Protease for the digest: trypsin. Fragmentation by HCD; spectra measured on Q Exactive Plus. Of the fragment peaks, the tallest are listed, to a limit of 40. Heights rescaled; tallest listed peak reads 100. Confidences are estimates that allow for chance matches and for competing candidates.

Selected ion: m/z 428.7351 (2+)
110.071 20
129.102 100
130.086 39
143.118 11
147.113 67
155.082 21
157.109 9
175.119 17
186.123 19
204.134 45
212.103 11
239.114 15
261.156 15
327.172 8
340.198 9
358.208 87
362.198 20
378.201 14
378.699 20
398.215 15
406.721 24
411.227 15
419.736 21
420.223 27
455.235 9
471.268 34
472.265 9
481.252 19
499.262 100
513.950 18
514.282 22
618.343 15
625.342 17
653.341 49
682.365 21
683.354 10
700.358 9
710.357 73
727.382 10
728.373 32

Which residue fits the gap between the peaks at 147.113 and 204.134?
Between the peaks lies a gap of 57.021, matching glycine (G), for which the residue mass is 57.021.

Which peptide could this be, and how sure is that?
1. RGPSTPGGK - secure

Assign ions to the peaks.
y1-H2O 129.10; y1-NH3 130.09; y1 147.11; internal GP 155.08; y2-H2O 186.12; y2 204.13; internal PGG 212.10; y3 261.16; b7 2+ 327.17; y4-H2O 340.20; y4 358.21; b4 398.22; parent-NH3 2+ 420.22; a5 471.27; b5-H2O 481.25; b5 499.26; a7 625.34; b7 653.34; a8 682.37; y8 700.36; b8 710.36